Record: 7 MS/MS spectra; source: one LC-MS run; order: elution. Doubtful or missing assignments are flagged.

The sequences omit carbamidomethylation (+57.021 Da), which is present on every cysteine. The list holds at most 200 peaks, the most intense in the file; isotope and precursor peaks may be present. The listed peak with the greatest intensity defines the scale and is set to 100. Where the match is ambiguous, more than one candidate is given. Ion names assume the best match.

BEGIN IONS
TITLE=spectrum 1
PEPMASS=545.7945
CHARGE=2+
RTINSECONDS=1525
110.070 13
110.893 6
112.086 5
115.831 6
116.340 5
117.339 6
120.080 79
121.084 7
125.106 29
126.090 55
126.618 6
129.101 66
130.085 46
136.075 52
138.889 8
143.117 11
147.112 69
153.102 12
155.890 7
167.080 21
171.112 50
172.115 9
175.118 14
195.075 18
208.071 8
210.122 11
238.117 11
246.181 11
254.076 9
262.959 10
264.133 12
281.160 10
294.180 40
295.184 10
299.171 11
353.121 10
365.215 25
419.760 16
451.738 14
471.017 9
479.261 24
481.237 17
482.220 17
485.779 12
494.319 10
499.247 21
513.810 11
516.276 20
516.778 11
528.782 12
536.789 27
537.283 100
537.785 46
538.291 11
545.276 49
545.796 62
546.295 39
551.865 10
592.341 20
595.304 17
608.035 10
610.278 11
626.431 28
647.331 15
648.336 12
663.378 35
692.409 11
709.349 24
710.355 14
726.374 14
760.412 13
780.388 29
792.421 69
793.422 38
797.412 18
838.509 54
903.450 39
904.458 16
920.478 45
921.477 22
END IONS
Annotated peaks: immonium F at 120.080, immonium F iso1 at 121.084, y1-18 at 129.101, y1-17 at 130.085, a1 at 143.117, y1 at 147.112, b1 at 171.112, b1 iso1 at 172.115, b2-18 at 281.160, y2 at 294.180, y2 iso1 at 295.184, b2 at 299.171, y3 at 365.215, y8-18^2 at 451.738, y4 at 479.261, b4-18 at 481.237, b4-17 at 482.220, b4 at 499.247, prec-18^2 at 536.789, prec-17^2 at 537.283, prec-17^2 iso1 at 537.785, prec-17^2 iso2 at 538.291, prec^2 at 545.796, prec^2 iso1 at 546.295, y5 at 592.341, b5-17 at 595.304, y6 at 663.378, b6-17 at 709.349, b6-17 iso1 at 710.355, b6 at 726.374, b7-17 at 780.388, y7 at 792.421, y7 iso1 at 793.422, b7 at 797.412, y8-17 at 903.450, y8-17 iso1 at 904.458, y8 at 920.478, y8 iso1 at 921.477
Shortlist: {"[Acetyl]-KQEALNAFK": "90%"}
Modifications: acetylation on the N-terminus
Theoretical neutral mass: 1089.5819 Da
Precursor mass error: -6.8 ppm
Share of listed intensity explained: 65%
From protein: Tetratricopeptide TPR_2 repeat protein (Fjoh_2246, A5FHQ3)
Position in protein: 330-338
Species: Flavobacterium johnsoniae

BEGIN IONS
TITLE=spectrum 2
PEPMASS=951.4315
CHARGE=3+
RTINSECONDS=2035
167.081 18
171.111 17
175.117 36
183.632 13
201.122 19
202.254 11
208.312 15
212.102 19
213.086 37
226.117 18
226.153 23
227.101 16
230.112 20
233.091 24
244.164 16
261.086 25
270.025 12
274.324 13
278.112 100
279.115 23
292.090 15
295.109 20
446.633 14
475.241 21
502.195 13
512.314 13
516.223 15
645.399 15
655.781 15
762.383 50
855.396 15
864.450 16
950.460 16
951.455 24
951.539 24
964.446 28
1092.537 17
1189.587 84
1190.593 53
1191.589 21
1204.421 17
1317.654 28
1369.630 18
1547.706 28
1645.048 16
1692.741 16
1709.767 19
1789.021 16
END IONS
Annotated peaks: y1 at 175.117, TV internal at 201.122, TQ-18 internal at 212.102, QP internal at 226.117, PK internal at 226.153, TQ internal at 230.112, b2-17 at 261.086, b2 at 278.112, b2 iso1 at 279.115, FM[Oxidation] internal at 295.109, y3 at 475.241, y6 at 762.383, y14^2 at 855.396, y8 at 964.446, y9 at 1092.537, y10 at 1189.587, y10 iso1 at 1190.593, y10 iso2 at 1191.589, y11 at 1317.654, y14-17 at 1692.741, y14 at 1709.767
Shortlist: {"YNVEFM[Oxidation]TQIYNDQPKSDSTVWNR selected as M+1": "90%"}
Modifications: oxidation on M6
Theoretical neutral mass: 2850.2919 Da
Share of listed intensity explained: 58%
From protein: L-glutamate gamma-semialdehyde dehydrogenase (Fjoh_1753, A5FJ30)
Position in protein: 151-173
Species: Flavobacterium johnsoniae

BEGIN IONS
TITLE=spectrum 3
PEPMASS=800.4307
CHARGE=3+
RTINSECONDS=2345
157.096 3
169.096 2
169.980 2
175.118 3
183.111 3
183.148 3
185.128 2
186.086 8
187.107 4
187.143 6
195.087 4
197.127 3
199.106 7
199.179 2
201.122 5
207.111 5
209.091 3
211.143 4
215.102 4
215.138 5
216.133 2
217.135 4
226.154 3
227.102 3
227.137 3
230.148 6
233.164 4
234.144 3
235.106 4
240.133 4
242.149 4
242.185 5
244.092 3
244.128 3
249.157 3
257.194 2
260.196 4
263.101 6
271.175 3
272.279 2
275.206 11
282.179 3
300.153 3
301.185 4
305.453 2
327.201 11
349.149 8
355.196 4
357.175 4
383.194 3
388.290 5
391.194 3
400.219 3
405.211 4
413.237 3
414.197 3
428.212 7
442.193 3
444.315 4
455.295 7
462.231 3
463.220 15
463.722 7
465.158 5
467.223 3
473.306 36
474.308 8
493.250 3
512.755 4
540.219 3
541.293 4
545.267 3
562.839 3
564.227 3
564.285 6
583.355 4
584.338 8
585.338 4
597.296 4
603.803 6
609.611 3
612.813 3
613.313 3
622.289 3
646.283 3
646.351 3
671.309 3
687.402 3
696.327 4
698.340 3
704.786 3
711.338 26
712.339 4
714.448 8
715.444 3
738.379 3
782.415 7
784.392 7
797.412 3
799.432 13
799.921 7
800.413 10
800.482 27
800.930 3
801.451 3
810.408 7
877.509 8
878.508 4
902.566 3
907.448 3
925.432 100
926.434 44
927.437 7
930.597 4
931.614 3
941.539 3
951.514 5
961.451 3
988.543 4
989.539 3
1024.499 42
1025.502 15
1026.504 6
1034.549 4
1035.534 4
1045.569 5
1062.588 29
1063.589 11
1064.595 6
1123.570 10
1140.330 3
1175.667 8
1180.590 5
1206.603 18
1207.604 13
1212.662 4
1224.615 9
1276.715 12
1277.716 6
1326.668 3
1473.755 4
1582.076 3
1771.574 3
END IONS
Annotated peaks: VT-18 internal at 183.111, AN internal at 186.086, VD-28 internal at 187.107, TI-28 internal at 187.143, TI-18 internal at 197.127, PT internal at 199.106, VT internal at 201.122, VD internal at 215.102, TI internal at 215.138, a2 at 227.137, TK internal at 230.148, LQ internal at 242.149, y2-18 at 257.194, y2 at 275.206, y5^2 at 301.185, PTK internal at 327.201, GQY internal at 349.149, TIGQ internal at 400.219, QYL internal at 405.211, VDVV internal at 413.237, NVDV internal at 428.212, y4-18 at 455.295, IGQY internal at 462.231, b8^2 at 463.220, b8^2 iso1 at 463.722, y4 at 473.306, y4 iso1 at 474.308, b9^2 at 512.755, y5-18 at 583.355, y5-17 at 584.338, y5-17 iso1 at 585.338, b5 at 597.296, b11-18^2 at 603.803, b11^2 at 612.813, b11^2 iso1 at 613.313, b6 at 711.338, b6 iso1 at 712.339, y6 at 714.448, a7 at 782.415, b7 at 810.408, y7 at 877.509, y7 iso1 at 878.508, b8 at 925.432, b8 iso1 at 926.434, b8 iso2 at 927.437, y8-17 at 988.543, y8-17 iso1 at 989.539, b9 at 1024.499, b9 iso1 at 1025.502, b9 iso2 at 1026.504, y9-17 at 1045.569, y9 at 1062.588, y9 iso1 at 1063.589, y9 iso2 at 1064.595, b10 at 1123.570, y10 at 1175.667, b11-18 at 1206.603, b11-18 iso1 at 1207.604, b11 at 1224.615, y11 at 1276.715, y11 iso1 at 1277.716
Shortlist: {"[Delta:H(2)C(2)]-DLRDANVDVVTIGQYLQPTKK": "55%"}

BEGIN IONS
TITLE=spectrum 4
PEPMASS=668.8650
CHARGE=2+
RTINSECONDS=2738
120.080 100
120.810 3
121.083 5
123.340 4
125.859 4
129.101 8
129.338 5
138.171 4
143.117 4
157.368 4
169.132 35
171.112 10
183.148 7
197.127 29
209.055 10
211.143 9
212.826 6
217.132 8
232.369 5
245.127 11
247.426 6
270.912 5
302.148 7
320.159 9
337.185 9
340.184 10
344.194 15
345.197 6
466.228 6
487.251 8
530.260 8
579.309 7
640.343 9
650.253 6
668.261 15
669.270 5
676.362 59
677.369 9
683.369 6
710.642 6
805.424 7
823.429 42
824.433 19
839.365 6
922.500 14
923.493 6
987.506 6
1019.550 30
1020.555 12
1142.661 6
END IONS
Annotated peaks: immonium F at 120.080, immonium F iso1 at 121.083, y1-18 at 129.101, a2 at 143.117, PV-28 internal at 169.132, b2 at 171.112, PL-28 internal at 183.148, PV internal at 197.127, PL internal at 211.143, FP-28 internal at 217.132, FP internal at 245.127, GFP internal at 302.148, y2-17 at 320.159, y2 at 337.185, PLE internal at 340.184, FPV internal at 344.194, FPV internal iso1 at 345.197, y3 at 466.228, FPLE internal at 487.251, PLEW[Trp->Kynurenin] internal at 530.260, y4 at 579.309, y5 at 676.362, y5 iso1 at 677.369, PVFPLE internal at 683.369, y6-18 at 805.424, y6 at 823.429, y6 iso1 at 824.433, y7 at 922.500, y8 at 1019.550, y8 iso1 at 1020.555
Shortlist: {"LGFPVFPLEW[Trp->Kynurenin]K": "90%"}
Modifications: oxidation to kynurenine on W10
Theoretical neutral mass: 1335.7227 Da
Precursor mass error: -5.4 ppm
Share of listed intensity explained: 81%
From protein: Glutamate--tRNA ligase (gltX, A5FL73)
Position in protein: 269-279
Species: Flavobacterium johnsoniae

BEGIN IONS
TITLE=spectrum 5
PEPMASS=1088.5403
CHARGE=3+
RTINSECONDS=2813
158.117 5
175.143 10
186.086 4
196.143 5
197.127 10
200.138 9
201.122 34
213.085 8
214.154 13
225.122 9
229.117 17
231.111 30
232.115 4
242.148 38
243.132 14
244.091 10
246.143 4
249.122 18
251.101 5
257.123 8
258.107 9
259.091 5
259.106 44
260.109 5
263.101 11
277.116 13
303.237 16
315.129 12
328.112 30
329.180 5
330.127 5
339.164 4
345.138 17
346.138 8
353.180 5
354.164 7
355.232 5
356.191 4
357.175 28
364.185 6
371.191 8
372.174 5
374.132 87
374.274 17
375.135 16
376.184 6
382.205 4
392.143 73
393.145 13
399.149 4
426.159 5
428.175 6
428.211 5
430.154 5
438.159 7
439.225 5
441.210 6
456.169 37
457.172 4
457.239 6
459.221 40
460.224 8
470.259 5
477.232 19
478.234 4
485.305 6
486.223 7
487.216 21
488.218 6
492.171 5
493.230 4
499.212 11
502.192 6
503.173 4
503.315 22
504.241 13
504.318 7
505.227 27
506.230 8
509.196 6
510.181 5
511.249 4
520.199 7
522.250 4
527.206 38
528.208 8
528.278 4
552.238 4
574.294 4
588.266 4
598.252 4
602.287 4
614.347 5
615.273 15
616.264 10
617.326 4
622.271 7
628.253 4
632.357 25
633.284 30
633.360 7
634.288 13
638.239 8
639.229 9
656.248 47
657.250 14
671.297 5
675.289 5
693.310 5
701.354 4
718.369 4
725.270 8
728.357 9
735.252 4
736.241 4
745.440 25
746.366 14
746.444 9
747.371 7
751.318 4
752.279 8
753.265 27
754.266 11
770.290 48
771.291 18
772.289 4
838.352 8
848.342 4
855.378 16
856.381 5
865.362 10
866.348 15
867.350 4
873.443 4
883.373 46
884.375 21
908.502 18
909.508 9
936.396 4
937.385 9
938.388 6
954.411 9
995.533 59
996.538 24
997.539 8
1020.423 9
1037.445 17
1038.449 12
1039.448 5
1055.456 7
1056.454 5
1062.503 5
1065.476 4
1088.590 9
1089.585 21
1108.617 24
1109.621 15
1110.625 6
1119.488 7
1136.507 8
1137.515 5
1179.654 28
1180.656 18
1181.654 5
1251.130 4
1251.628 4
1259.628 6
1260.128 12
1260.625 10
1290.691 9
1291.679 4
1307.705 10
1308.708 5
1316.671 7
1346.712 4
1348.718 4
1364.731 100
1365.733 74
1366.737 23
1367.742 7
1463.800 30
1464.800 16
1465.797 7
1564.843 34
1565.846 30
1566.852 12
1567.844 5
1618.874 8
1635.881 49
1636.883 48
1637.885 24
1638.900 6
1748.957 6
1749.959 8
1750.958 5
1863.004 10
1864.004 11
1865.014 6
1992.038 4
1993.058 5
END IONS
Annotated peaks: y1-17 at 158.117, y1 at 175.143, GQ internal at 186.086, AK internal at 200.138, TV internal at 201.122, PD internal at 213.085, IQ-28 internal at 214.154, IE-18 internal at 225.122, DI internal at 229.117, IQ internal at 242.148, IE internal at 243.132, DQ internal at 244.091, a2 at 249.122, SY internal at 251.101, GQA internal at 257.123, EE internal at 259.091, b2-18 at 259.106, b2-18 iso1 at 260.109, FD internal at 263.101, b2 at 277.116, y2 at 303.237, DQA internal at 315.129, PDD internal at 328.112, EAK internal at 329.180, EEA internal at 330.127, IEE-18 internal at 354.164, IQI internal at 355.232, VGQA internal at 356.191, DIQ internal at 357.175, ISY internal at 364.185, IEE internal at 372.174, b3-18 at 374.132, y3 at 374.274, b3-18 iso1 at 375.135, FDI internal at 376.184, b3 at 392.143, b3 iso1 at 393.145, AENI internal at 428.211, DDQA internal at 430.154, PDDQ internal at 456.169, PDDQ internal iso1 at 457.172, DIQI internal at 470.259, a4 at 477.232, a4 iso1 at 478.234, y4-18 at 485.305, b4-18 at 487.216, b4-18 iso1 at 488.218, SYIE internal at 493.230, y4 at 503.315, FDIQ internal at 504.241, y4 iso1 at 504.318, b4 at 505.227, b4 iso1 at 506.230, PDDQA internal at 527.206, PDDQA internal iso1 at 528.208, y5-18 at 614.347, b5-18 at 615.273, y5 at 632.357, b5 at 633.284, y5 iso1 at 633.360, b5 iso1 at 634.288, PDDQAE internal at 656.248, PDDQAE internal iso1 at 657.250, a6 at 718.369, b6-18 at 728.357, y6 at 745.440, b6 at 746.366, y6 iso1 at 746.444, b6 iso1 at 747.371, y7 at 908.502, y7 iso1 at 909.508, y8 at 995.533, y8 iso1 at 996.538, y8 iso2 at 997.539, b9-18 at 1055.456, b9-18 iso1 at 1056.454, y9 at 1108.617, y9 iso1 at 1109.621, y9 iso2 at 1110.625, y10 at 1179.654, y10 iso1 at 1180.656, y10 iso2 at 1181.654, y23^2 at 1259.628, y23^2 iso1 at 1260.128, y23^2 iso2 at 1260.625, y11-17 at 1290.691, y11 at 1307.705, y11 iso1 at 1308.708, y12-18 at 1346.712, y12 at 1364.731, y12 iso1 at 1365.733, y12 iso2 at 1366.737, y12 iso3 at 1367.742, y13 at 1463.800, y13 iso1 at 1464.800, y13 iso2 at 1465.797, y14 at 1564.843, y14 iso1 at 1565.846, y14 iso2 at 1566.852, y14 iso3 at 1567.844, y15 at 1635.881, y15 iso1 at 1636.883, y15 iso2 at 1637.885, y15 iso3 at 1638.900, y16 at 1748.957, y16 iso1 at 1749.959, y16 iso2 at 1750.958, y17 at 1863.004, y17 iso1 at 1864.004, y17 iso2 at 1865.014, y18 at 1992.038, y18 iso1 at 1993.058
Shortlist: {"EFDIQIPDDQAENIATVGQAISYIEEAKK[Dimethyl]": "55%", "EFDIQIPDDQAENIATVGQAISYIEEAK[Dimethyl]K": "35%"}
Too few site-determining ions to place the modification firmly.
From protein: Acyl carrier protein (acpP, A5FKU7)
Position in protein: 50-78
Species: Flavobacterium johnsoniae

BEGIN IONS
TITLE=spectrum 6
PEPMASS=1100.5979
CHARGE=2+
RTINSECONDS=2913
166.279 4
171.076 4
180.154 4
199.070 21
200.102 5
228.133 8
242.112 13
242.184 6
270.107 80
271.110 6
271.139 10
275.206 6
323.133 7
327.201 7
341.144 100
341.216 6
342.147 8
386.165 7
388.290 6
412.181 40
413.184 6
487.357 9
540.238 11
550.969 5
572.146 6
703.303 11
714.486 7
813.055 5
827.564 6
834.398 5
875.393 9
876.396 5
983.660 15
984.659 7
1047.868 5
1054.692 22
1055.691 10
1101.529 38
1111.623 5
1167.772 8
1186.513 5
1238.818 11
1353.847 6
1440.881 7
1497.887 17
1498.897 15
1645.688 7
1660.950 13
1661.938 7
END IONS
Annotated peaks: a2 at 171.076, b2 at 199.070, AQ internal at 200.102, IN internal at 228.133, a3 at 242.112, LK internal at 242.184, b3 at 270.107, b3 iso1 at 271.110, AAQ internal at 271.139, y2 at 275.206, b4-18 at 323.133, VIN internal at 327.201, b4 at 341.144, INI internal at 341.216, b4 iso1 at 342.147, y3 at 388.290, b5 at 412.181, b5 iso1 at 413.184, y4 at 487.357, b6 at 540.238, b7 at 703.303, y6 at 714.486, y7 at 827.564, y9 at 983.660, y9 iso1 at 984.659, y10 at 1054.692, y10 iso1 at 1055.691, y11 at 1167.772, y12 at 1238.818, y13 at 1353.847, y14 at 1440.881, y15 at 1497.887, y15 iso1 at 1498.897, y16 at 1660.950
Shortlist: {"[Delta:H(2)C(2)]-DGAAAQYGSDAIAGVINIVLKK": "90%"}
Modifications: an acetaldehyde adduct on the N-terminus
Theoretical neutral mass: 2199.1899 Da
Precursor mass error: -3.9 ppm
Share of listed intensity explained: 81%
From protein: TonB-dependent receptor, plug (Fjoh_1490, A5FJU2)
Position in protein: 157-178
Species: Flavobacterium johnsoniae

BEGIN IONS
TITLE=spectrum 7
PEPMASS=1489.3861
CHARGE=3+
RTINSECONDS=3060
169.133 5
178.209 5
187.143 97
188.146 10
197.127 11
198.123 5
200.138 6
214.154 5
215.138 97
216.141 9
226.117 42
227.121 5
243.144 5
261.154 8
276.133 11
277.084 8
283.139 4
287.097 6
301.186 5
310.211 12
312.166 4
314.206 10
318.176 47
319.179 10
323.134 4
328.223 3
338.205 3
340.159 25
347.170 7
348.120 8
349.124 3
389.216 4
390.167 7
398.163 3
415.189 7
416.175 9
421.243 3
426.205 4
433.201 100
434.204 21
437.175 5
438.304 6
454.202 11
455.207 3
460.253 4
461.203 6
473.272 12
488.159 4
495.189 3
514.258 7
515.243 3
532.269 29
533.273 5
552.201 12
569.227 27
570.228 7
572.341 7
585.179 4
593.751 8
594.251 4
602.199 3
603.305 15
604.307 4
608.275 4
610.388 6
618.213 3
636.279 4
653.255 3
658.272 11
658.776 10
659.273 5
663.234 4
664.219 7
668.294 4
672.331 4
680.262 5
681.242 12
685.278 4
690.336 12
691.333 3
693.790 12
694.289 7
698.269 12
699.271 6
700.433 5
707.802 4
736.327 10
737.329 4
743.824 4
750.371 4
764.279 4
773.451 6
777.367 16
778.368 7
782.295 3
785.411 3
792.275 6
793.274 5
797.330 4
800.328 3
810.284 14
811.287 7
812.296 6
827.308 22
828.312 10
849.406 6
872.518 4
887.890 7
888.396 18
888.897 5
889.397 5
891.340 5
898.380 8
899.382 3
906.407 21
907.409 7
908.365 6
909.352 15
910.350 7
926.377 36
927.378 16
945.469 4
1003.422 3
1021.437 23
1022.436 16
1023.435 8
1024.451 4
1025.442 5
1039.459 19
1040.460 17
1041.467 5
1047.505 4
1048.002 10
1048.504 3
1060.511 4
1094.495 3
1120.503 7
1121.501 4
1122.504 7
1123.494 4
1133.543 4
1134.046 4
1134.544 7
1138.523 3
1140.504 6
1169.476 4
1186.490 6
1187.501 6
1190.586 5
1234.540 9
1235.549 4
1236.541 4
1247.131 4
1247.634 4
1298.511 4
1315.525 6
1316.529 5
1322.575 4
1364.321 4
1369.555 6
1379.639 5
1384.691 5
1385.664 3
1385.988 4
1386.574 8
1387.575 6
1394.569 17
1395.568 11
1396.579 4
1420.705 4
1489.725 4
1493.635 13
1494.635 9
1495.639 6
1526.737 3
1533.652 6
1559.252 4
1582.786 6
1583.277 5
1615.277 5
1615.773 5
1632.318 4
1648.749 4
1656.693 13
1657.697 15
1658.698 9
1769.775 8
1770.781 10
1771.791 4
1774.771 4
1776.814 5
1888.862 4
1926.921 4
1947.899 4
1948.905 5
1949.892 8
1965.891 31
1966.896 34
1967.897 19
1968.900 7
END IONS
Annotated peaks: a2 at 187.143, a2 iso1 at 188.146, b2-18 at 197.127, PQ-28 internal at 198.123, AK internal at 200.138, b2 at 215.138, b2 iso1 at 216.141, PQ internal at 226.117, PQ internal iso1 at 227.121, y2-18 at 243.144, y2 at 261.154, FQ internal at 276.133, M[Oxidation]E internal at 277.084, N[Deamidated]GN internal at 287.097, TAK internal at 301.186, IVP internal at 310.211, b3 at 314.206, y3 at 318.176, y3 iso1 at 319.179, LIT internal at 328.223, PQN internal at 340.159, AFQ internal at 347.170, M[Oxidation]EA internal at 348.120, M[Oxidation]EA internal iso1 at 349.124, FQL internal at 389.216, LM[Oxidation]E internal at 390.167, y4-18 at 415.189, y4-17 at 416.175, y4 at 433.201, y4 iso1 at 434.204, KPVL internal at 438.304, PQNN internal at 454.202, PQNN internal iso1 at 455.207, AFQL internal at 460.253, LM[Oxidation]EA internal at 461.203, PVLY internal at 473.272, NDEE internal at 488.159, M[Oxidation]EAF internal at 495.189, y5-17 at 515.243, y5 at 532.269, y5 iso1 at 533.273, PQNND internal at 569.227, PQNND internal iso1 at 570.228, PVLYV internal at 572.341, y6 at 603.305, y6 iso1 at 604.307, y7-18 at 672.331, y7 at 690.336, PQNNDE internal at 698.269, PQNNDE internal iso1 at 699.271, b7-17 at 750.371, y8 at 777.367, y8 iso1 at 778.368, y9-18 at 888.396, y9-18 iso1 at 889.397, y9 at 906.407, y9 iso1 at 907.409, y10-18 at 1003.422, y10 at 1021.437, y10 iso1 at 1022.436, y10 iso2 at 1023.435, y19^2 at 1047.505, y19^2 iso1 at 1048.002, y19^2 iso2 at 1048.504, y11 at 1120.503, y11 iso1 at 1121.501, b10-18 at 1122.504, b10-17 at 1123.494, y21^2 at 1133.543, y21^2 iso1 at 1134.046, y21^2 iso2 at 1134.544, b10 at 1140.504, y12 at 1234.540, y12 iso1 at 1235.549, y13 at 1394.569, y13 iso1 at 1395.568, y13 iso2 at 1396.579, y14 at 1493.635, y14 iso1 at 1494.635, y14 iso2 at 1495.639, y15 at 1656.693, y15 iso1 at 1657.697, y15 iso2 at 1658.698, y16 at 1769.775, y16 iso1 at 1770.781, y16 iso2 at 1771.791, y18-18 at 1947.899, y18-18 iso1 at 1948.905, y18-18 iso2 at 1949.892, y18 at 1965.891, y18 iso1 at 1966.896, y18 iso2 at 1967.897, y18 iso3 at 1968.900
Shortlist: {"TIVPQNNDEEVLM[Oxidation]EAFQLITAKPVLYVCNVDESSAVN[Deamidated]GNK": "99%"}
Modifications: oxidation on M13 and deamidation on N37
Theoretical neutral mass: 4465.1669 Da
Precursor mass error: -6.8 ppm
Share of listed intensity explained: 65%
From protein: Ribosome-binding ATPase YchF (ychF, A5FH20)
Position in protein: 178-217
Species: Flavobacterium johnsoniae

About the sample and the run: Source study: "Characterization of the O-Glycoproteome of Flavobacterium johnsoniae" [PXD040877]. Derived from Flavobacterium johnsoniae UW101. Experimental condition: strain: UW101; material: soluble fraction; extract: SDS-PAGE gel bands, trypsin digest. The proteins were cleaved with trypsin. Instrument: Orbitrap Fusion Lumos.